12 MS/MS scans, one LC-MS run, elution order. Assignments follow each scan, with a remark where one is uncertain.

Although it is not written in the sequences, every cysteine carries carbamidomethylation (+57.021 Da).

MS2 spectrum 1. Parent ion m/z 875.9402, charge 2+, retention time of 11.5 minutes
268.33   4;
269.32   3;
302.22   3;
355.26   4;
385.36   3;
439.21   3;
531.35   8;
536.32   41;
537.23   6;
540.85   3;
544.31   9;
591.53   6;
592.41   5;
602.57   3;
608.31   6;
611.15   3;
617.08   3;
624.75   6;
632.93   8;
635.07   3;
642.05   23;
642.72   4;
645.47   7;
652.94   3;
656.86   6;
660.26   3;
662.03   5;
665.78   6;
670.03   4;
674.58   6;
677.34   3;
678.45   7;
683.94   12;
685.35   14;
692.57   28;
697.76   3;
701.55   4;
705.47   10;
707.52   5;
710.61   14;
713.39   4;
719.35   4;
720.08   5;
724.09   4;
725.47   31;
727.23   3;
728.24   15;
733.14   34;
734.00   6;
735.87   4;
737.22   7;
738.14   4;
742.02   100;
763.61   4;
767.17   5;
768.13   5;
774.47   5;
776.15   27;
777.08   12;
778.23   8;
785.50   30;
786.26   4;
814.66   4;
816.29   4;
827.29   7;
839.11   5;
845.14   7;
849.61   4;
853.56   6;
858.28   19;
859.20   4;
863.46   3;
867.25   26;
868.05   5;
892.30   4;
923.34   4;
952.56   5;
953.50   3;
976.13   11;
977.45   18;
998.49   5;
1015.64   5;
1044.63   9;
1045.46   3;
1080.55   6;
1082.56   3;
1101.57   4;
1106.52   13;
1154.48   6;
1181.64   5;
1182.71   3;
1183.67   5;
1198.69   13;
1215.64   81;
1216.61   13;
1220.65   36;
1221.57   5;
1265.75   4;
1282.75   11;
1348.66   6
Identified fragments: 439.21: y4 | 536.32: y5 | 707.52: y7 | 863.46: y8 | 977.45: y9 | 1106.52: y10 | 1220.65: y11 | 1348.66: y12 | 725.47: y13 2+ | 776.15: y14 2+ | 302.22: b3 | 531.35: b5 | 645.47: b6 | 774.47: b7 | 1044.63: b9 | 1101.57: b10 | 1215.64: b11 | 692.57: b13 2+ | 742.02: b14 2+ | 785.50: b15 2+ | 1198.69: b11-NH3 | 867.25: precursor-H2O 2+ | 537.23: y5 M+1 | 1045.46: b9 M+1 | 1216.61: b11 M+1 | 1221.57: y11 M+1
Interpretation: TVTTKNQ(deam)NRGNPAVSY (prob. 98%)
Backbone bonds with an ion: 14 of 15 | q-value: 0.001 | Protein's organism: Homo sapiens

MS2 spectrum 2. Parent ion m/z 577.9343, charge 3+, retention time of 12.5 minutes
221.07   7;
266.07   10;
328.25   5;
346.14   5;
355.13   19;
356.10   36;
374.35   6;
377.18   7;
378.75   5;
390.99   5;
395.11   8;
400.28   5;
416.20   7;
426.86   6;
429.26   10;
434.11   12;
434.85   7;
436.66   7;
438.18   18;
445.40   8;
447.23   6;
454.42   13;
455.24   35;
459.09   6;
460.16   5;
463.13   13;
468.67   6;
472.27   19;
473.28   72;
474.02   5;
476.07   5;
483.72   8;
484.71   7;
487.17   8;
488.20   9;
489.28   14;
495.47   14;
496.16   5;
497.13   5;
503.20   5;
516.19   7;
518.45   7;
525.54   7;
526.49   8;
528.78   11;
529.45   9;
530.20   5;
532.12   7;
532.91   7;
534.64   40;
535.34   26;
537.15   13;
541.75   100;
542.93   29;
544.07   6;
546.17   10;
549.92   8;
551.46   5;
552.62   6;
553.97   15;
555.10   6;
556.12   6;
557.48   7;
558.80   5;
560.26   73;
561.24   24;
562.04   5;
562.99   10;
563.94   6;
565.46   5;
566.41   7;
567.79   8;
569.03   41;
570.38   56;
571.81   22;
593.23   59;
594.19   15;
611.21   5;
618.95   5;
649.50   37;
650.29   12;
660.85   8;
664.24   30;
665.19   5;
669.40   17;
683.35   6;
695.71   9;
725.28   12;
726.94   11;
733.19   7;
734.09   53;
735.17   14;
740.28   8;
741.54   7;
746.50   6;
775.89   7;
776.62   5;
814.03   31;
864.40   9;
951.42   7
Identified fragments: 266.07: y2 | 395.11: y3 | 496.16: y4 | 593.23: y5 | 664.24: y6 | 864.40: y8 | 740.28: b7 | 534.64: b10 2+ | 570.38: b11 2+ | 669.40: b13 2+ | 734.09: b14 2+ | 814.03: b15 2+ | 594.19: y5 M+1 | 665.19: y6 M+1
Interpretation: HEGSTVEKTVAPTECS (prob. 99%)
Backbone bonds with an ion: 8 of 15 | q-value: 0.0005 | Cleavage: one end was not made by the enzyme

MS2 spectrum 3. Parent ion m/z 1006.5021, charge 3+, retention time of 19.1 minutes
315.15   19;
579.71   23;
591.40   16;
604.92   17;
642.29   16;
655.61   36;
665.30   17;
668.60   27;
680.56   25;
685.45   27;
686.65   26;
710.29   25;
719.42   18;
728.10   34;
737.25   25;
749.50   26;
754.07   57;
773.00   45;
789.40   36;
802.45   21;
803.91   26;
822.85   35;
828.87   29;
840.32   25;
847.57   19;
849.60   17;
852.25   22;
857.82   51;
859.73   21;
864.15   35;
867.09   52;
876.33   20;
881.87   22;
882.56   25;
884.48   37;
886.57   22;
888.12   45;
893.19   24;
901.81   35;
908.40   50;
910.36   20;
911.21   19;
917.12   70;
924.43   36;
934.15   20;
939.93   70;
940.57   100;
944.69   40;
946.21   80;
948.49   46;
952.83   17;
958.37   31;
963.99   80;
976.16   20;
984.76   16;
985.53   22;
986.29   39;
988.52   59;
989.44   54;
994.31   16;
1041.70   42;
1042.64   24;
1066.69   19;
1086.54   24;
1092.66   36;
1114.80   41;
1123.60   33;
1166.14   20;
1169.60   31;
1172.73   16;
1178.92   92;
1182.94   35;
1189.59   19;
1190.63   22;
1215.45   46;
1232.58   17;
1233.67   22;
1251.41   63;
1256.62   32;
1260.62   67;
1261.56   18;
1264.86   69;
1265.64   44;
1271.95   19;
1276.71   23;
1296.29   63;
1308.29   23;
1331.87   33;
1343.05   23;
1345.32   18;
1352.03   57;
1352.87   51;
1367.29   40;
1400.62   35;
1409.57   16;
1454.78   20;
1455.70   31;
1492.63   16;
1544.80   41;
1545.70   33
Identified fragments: 789.40: y7 | 1232.58: y11 | 1544.80: y14 | 773.00: y14 2+ | 924.43: y17 2+ | 1264.86: y24 2+ | 1308.29: y25 2+ | 1352.03: y26 2+ | 901.81: y26 3+ | 315.15: b3 | 685.45: b7 | 884.48: b9 | 1169.60: b12 | 737.25: b15 2+ | 828.87: b17 2+ | 893.19: b18 2+ | 1114.80: b22 2+ | 1178.92: b23 2+ | 1260.62: b24 2+ | 888.12: b26 3+ | 917.12: b27 3+ | 1086.54: y10-H2O | 1454.78: b15-H2O | 1545.70: y14 M+1
Interpretation: KADSSPVKAGVETTTPSKQSNNKYAASSY isolated at M+1 (prob. 95%)
Backbone bonds with an ion: 14 of 28 | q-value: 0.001

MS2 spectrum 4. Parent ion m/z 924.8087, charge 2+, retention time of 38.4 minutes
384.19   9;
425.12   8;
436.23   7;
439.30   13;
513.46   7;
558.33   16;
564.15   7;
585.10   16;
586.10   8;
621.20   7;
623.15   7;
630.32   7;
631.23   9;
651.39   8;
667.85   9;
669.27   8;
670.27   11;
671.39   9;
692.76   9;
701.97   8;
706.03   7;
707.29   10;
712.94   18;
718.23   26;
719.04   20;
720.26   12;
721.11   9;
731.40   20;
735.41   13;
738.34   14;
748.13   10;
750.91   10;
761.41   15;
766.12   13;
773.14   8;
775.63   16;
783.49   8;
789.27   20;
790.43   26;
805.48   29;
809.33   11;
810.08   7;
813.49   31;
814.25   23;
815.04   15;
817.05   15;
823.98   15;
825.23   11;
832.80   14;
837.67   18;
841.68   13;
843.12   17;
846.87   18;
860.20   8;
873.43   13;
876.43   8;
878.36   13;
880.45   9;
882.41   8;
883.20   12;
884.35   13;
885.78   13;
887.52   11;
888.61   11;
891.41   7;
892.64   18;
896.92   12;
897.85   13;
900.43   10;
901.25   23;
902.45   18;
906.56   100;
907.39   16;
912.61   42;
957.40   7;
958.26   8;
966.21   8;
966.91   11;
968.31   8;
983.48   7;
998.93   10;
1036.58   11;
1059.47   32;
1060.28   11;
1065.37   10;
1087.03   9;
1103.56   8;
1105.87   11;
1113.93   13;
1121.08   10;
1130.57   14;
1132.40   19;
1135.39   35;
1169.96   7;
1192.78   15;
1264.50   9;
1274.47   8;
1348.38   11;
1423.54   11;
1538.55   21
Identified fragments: 425.12: y4 | 585.10: y5 | 873.43: y7 | 1059.47: y9 | 1130.57: y10 | 558.33: b5 | 718.23: b6 | 789.27: b7 | 1135.39: b10 | 1423.54: b12 | 1538.55: b13 | 901.25: b8-NH3 | 957.40: b9-H2O | 958.26: b9-NH3 | 586.10: y5 M+1 | 1060.28: y9 M+1
Interpretation: QCPDGCAEGCQCDSGF isolated at M+1 (prob. 99%)
Backbone bonds with an ion: 8 of 15 | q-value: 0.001 | Protein's organism: Homo sapiens

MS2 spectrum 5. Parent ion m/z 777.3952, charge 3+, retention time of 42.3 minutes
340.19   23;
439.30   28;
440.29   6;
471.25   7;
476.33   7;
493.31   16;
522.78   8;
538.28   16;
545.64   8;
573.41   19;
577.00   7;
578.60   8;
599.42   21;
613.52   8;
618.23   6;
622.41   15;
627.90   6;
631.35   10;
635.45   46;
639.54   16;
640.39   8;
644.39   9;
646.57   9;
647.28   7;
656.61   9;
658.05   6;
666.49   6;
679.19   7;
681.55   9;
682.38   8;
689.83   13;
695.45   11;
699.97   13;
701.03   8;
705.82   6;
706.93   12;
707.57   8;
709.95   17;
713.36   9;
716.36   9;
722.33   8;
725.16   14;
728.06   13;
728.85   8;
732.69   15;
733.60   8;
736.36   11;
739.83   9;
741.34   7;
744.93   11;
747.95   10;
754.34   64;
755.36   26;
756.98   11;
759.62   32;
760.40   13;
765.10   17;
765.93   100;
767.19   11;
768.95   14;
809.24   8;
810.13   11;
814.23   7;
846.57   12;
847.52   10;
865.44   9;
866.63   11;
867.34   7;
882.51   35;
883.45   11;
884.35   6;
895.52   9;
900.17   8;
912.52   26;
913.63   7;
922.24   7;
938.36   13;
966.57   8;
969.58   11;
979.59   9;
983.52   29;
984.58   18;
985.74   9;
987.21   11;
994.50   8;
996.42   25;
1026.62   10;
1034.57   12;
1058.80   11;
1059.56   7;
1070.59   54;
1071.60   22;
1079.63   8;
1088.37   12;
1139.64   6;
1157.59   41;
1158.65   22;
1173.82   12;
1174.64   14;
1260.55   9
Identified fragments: 340.19: y3 | 439.30: y4 | 538.28: y5 | 639.54: y6 | 754.34: y7 | 882.51: y8 | 983.52: y9 | 1070.59: y10 | 1157.59: y11 | 681.55: y13 2+ | 709.95: y14 2+ | 866.63: y17 2+ | 994.50: y19 2+ | 1058.80: y20 2+ | 471.25: b4 | 599.42: b5 | 713.36: b6 | 912.52: b8 | 969.58: b9 | 1026.62: b10 | 725.16: b14 2+ | 846.57: b16 2+ | 1088.37: b21 2+ | 865.44: y8-NH3 | 1139.64: y11-H2O | 695.45: b6-H2O | 895.52: b8-NH3 | 440.29: y4 M+1 | 640.39: y6 M+1 | 755.36: y7 M+1 | 883.45: y8 M+1 | 913.63: b8 M+1 | 984.58: y9 M+1 | 1071.60: y10 M+1 | 1158.65: y11 M+1
Interpretation: ITKQQNAQGGFSSTQDTVVALH (prob. 99%)
Backbone bonds with an ion: 18 of 21 | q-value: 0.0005 | Protein's organism: Homo sapiens | Cleavage: one end was not made by the enzyme

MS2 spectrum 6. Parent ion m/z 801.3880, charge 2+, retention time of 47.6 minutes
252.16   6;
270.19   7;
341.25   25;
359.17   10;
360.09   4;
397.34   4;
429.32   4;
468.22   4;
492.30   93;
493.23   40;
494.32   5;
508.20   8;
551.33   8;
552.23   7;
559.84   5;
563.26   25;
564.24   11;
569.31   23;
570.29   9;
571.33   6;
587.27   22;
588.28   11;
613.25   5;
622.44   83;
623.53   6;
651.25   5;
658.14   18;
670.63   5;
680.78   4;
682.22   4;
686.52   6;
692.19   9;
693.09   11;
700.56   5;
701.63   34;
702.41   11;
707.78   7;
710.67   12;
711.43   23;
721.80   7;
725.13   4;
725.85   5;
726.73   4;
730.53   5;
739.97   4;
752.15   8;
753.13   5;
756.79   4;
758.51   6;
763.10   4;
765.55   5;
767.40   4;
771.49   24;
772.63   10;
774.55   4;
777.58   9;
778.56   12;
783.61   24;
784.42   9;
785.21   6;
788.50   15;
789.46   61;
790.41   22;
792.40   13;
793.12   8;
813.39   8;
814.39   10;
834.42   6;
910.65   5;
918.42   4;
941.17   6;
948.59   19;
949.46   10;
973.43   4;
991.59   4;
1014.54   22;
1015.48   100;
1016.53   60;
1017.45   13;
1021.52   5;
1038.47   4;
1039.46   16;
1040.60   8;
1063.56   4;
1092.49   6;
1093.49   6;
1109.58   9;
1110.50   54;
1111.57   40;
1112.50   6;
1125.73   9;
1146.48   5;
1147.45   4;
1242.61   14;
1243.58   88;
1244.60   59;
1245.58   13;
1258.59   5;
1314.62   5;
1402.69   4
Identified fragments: 492.30: y4 | 563.26: y5 | 692.19: y6 | 789.46: y7 | 918.42: y8 | 1015.48: y9 | 508.20: y9 2+ | 1146.48: y10 | 1243.58: y11 | 622.44: y11 2+ | 1314.62: y12 | 658.14: y12 2+ | 701.63: y13 2+ | 359.17: b4 | 587.27: b6 | 813.39: b8 | 1039.46: b10 | 1110.50: b11 | 270.19: b3-H2O | 341.25: b4-H2O | 569.31: b6-H2O | 1021.52: b10-H2O | 1092.49: b11-H2O | 1093.49: b11-NH3 | 1402.69: b14-H2O | 792.40: precursor-H2O 2+ | 493.23: y4 M+1 | 564.24: y5 M+1 | 570.29: b6-H2O M+1 | 588.28: b6 M+1 | 790.41: y7 M+1 | 1016.53: y9 M+1 | 1040.60: b10 M+1 | 1111.57: b11 M+1 | 1147.45: y10 M+1 | 1244.60: y11 M+1
Interpretation: VTSAPMPEPQ(deam)APGRY (prob. 98%)
Backbone bonds with an ion: 10 of 14 | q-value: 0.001

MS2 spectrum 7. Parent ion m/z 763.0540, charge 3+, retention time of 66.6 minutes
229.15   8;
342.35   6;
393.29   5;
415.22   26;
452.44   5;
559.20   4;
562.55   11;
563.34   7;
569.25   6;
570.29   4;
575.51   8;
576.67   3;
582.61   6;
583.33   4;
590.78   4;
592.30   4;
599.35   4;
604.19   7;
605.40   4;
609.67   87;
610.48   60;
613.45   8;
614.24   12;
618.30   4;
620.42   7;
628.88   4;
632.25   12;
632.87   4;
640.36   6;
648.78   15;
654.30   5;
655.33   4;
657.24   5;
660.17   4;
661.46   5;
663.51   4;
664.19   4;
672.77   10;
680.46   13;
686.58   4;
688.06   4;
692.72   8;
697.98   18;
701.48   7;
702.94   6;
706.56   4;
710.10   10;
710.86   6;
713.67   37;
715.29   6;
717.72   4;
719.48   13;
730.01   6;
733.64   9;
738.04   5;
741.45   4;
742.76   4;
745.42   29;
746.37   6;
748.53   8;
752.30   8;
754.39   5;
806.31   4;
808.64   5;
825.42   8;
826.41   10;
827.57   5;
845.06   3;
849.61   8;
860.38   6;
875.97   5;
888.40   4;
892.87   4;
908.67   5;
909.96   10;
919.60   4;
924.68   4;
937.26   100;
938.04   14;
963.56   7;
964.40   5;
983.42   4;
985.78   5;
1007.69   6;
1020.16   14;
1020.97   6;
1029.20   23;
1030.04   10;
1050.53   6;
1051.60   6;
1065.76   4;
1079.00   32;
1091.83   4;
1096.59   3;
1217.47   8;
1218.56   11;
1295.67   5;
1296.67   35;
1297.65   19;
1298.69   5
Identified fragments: 415.22: y4 | 963.56: y9 | 1050.53: y10 | 1007.69: y18 2+ | 937.26: b16 2+ | 1029.20: b18 2+ | 1079.00: b19 2+ | 719.48: b19 3+ | 1020.16: b18-H2O 2+ | 562.55: y5 or b9 2+ | 964.40: y9 M+1
Interpretation: SWKYKN(deam)NSDISSTRGFPSVL (prob. 50%) or SWKYKNN(deam)SDISSTRGFPSVL (prob. 30%)
Same sequence; the site is what is uncertain.

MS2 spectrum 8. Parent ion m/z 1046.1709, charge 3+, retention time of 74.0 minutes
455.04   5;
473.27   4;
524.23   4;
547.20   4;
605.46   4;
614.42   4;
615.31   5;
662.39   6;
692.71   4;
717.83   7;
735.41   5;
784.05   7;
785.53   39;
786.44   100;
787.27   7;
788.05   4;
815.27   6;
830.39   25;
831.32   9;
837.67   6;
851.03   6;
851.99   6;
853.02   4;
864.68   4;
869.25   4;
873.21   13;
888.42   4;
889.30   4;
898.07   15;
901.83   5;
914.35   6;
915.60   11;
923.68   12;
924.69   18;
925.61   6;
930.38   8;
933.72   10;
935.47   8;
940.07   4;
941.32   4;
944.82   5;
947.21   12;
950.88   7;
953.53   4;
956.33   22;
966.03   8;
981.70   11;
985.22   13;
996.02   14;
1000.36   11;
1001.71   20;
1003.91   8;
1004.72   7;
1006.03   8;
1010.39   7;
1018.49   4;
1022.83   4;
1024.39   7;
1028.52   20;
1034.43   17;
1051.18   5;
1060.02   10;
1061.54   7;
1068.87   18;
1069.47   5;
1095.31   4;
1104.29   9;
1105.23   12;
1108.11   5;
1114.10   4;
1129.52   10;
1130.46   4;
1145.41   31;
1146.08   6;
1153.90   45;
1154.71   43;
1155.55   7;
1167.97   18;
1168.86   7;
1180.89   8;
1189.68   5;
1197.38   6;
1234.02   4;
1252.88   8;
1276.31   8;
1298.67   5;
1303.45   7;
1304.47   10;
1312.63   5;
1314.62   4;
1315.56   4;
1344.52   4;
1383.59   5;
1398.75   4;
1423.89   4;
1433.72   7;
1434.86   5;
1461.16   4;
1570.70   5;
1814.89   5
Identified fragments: 615.31: y6 | 830.39: y8 | 1000.36: y10 | 1129.52: y11 | 1570.70: y15 | 1068.87: b18 2+ | 1104.29: b19 2+ | 1153.90: b20 2+ | 1398.75: b25 2+ | 524.23: b4-H2O | 735.41: b6-NH3 | 1145.41: b20-NH3 2+ | 1060.02: b18-NH3 2+ or b18-H2O 2+ | 831.32: y8 M+1 | 1130.46: y11 M+1
Interpretation: QQERPIRNSVDELNNNVEAVSQTSSSSF isolated at M+1 (prob. 35%) or QQERPIRN(deam)SVDELNNNVEAVSQTSSSSF (prob. 25%) or QQERPIRNSVDELNN(deam)NVEAVSQTSSSSF (prob. 5%) or QQ(deam)ERPIRNSVDELNNNVEAVSQTSSSSF (prob. 5%)

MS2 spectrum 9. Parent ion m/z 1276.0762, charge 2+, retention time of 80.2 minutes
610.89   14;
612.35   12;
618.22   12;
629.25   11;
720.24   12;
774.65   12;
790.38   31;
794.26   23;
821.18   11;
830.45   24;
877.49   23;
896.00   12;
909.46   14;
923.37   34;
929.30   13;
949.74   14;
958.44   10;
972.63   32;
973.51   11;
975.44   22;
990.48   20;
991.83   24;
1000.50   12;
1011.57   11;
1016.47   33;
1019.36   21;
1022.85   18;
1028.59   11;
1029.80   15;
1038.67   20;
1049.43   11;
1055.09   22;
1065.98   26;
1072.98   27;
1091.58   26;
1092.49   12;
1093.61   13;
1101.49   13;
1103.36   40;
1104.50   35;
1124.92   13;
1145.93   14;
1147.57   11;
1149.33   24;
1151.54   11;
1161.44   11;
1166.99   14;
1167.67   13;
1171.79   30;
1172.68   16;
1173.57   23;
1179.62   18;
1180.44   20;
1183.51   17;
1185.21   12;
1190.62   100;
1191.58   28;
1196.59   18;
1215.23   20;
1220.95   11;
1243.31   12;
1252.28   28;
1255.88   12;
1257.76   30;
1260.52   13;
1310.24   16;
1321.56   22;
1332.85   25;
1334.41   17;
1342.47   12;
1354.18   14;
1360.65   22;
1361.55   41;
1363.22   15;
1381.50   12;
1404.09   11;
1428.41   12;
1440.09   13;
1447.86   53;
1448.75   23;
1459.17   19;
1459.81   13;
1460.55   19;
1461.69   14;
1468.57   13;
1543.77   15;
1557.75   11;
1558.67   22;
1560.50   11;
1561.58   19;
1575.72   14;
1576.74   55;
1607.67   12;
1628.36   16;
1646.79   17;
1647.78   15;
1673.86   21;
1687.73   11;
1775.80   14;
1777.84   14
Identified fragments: 975.44: y8 | 1103.36: y9 | 1360.65: y12 | 1673.86: y15 | 618.22: b7 | 790.38: b9 | 877.49: b10 | 990.48: b11 | 1091.58: b12 | 1190.62: b13 | 1447.86: b16 | 1646.79: b18 | 972.63: b11-H2O | 1173.57: b13-NH3 | 1092.49: b12 M+1 | 1191.58: b13 M+1 | 1448.75: b16 M+1 | 1647.78: b18 M+1
Interpretation: SGSKSGNTASLTVSGLQAEDEADYY isolated at M+1 (prob. 90%)
Backbone bonds with an ion: 9 of 24

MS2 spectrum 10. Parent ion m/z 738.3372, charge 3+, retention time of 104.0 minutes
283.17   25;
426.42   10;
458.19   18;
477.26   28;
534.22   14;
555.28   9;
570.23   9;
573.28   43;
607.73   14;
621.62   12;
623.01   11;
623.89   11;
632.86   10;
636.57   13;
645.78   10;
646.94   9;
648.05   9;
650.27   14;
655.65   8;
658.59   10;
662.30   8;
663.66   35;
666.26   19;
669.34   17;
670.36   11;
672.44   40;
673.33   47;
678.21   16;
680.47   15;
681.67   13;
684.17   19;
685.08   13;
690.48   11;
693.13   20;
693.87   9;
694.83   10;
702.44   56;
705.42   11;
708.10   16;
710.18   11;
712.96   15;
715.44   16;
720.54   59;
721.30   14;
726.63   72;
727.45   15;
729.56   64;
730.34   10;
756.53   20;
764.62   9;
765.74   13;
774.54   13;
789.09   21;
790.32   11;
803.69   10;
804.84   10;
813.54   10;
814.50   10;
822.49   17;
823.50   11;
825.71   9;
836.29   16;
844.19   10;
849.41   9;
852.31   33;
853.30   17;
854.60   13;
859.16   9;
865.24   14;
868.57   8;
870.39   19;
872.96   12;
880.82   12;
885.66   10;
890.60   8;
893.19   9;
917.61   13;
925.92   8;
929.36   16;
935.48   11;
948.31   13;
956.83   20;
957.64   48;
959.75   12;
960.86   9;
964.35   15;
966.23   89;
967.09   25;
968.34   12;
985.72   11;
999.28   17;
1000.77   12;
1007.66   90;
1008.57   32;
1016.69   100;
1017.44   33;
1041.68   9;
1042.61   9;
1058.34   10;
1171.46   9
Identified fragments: 283.17: y2 | 570.23: y5 | 684.17: y6 | 870.39: y7 | 999.28: y8 | 669.34: b6 | 672.44: b12 2+ | 765.74: b13 2+ | 822.49: b14 2+ | 872.96: b15 2+ | 966.23: b17 2+ | 1016.69: b18 2+ | 1007.66: b18-H2O 2+
Interpretation: FAHSILTVSEEEWNTGETY (prob. 85%)
Backbone bonds with an ion: 8 of 18

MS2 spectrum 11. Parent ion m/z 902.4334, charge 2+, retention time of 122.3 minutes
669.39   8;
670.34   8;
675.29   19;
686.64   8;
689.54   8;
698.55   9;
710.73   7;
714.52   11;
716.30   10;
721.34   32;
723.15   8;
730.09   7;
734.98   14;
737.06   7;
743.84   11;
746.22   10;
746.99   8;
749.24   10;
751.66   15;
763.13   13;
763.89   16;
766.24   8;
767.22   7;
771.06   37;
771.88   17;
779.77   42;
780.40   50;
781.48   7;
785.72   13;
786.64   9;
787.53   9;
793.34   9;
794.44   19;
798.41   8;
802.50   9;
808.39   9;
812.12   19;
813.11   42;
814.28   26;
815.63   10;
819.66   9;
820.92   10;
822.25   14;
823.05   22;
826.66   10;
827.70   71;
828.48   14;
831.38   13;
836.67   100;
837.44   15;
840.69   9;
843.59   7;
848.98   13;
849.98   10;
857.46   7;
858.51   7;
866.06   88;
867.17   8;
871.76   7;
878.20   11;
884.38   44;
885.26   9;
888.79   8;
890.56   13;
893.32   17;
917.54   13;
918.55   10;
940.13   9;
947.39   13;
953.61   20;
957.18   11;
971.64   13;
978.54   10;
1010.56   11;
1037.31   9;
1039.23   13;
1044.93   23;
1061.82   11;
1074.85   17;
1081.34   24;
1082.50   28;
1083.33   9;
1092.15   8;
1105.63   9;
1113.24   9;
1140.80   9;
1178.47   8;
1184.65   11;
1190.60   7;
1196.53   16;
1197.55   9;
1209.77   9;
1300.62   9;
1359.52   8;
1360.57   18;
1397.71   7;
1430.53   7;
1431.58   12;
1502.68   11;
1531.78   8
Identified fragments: 793.34: y7 | 794.44: b7 | 1010.56: b9 | 1196.53: b10 | 1359.52: b11 | 1430.53: b12 | 779.77: b14 2+ | 836.67: b15 2+ | 1178.47: b10-H2O | 766.24: a7 | 1197.55: b10 M+1
Interpretation: AVHDLEEDTWYAAGIL isolated at M+1 (prob. 99%)
Backbone bonds with an ion: 7 of 15 | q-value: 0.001 | Protein's organism: Homo sapiens

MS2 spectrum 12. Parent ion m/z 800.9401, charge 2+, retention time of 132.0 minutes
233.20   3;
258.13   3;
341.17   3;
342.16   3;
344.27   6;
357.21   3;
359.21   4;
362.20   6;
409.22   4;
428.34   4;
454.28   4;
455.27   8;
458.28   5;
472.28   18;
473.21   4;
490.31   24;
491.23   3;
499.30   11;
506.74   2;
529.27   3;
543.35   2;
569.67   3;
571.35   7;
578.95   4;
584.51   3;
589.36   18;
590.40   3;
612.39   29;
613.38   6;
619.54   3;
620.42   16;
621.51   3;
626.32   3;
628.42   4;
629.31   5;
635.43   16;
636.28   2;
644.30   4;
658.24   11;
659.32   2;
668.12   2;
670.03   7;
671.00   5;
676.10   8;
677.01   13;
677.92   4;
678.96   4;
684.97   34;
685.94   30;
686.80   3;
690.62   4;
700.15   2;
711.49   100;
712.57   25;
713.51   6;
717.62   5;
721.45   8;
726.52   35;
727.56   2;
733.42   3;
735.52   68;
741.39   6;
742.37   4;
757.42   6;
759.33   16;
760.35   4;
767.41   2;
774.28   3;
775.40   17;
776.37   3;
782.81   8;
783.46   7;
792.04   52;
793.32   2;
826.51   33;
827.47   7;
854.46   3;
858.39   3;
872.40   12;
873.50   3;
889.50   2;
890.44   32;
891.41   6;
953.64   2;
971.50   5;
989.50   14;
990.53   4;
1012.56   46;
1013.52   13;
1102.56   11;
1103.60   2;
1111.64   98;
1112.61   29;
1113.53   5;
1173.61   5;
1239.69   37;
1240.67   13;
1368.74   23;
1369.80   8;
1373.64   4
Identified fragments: 233.20: y2 | 362.20: y3 | 490.31: y4 | 589.36: y5 | 775.40: y6 | 890.44: y7 | 989.50: y8 | 1102.56: y9 | 1173.61: y10 | 428.34: b4 | 499.30: b5 | 612.39: b6 | 711.49: b7 | 826.51: b8 | 1012.56: b9 | 1111.64: b10 | 1239.69: b11 | 620.42: b11 2+ | 1368.74: b12 | 684.97: b12 2+ | 735.52: b13 2+ | 344.27: y3-H2O | 472.28: y4-H2O | 571.35: y5-H2O | 757.42: y6-H2O | 872.40: y7-H2O | 971.50: y8-H2O | 792.04: precursor-H2O 2+ | 491.23: y4 M+1 | 590.40: y5 M+1 | 613.38: b6 M+1 | 712.57: b7 M+1 | 776.37: y6 M+1 | 827.47: b8 M+1 | 891.41: y7 M+1 | 990.53: y8 M+1 | 1013.52: b9 M+1 | 1103.60: y9 M+1 | 1112.61: b10 M+1 | 1240.67: b11 M+1 | 1369.80: b12 M+1
Interpretation: ARVTALVN(deam)WVQQ(deam)TL (prob. 95%)
Backbone bonds with an ion: 10 of 13 | Protein's organism: Bos taurus

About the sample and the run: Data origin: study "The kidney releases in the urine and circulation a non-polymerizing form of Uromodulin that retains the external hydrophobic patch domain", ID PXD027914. Origin (species): Homo sapiens. Recorded for this sample: method: Orbitrap Fusion Lumos, chymotrypsin digest, CID. The digestion used chymotrypsin. The fragmentation method was CID. The fragment scans are low resolution (about ±0.5 m/z).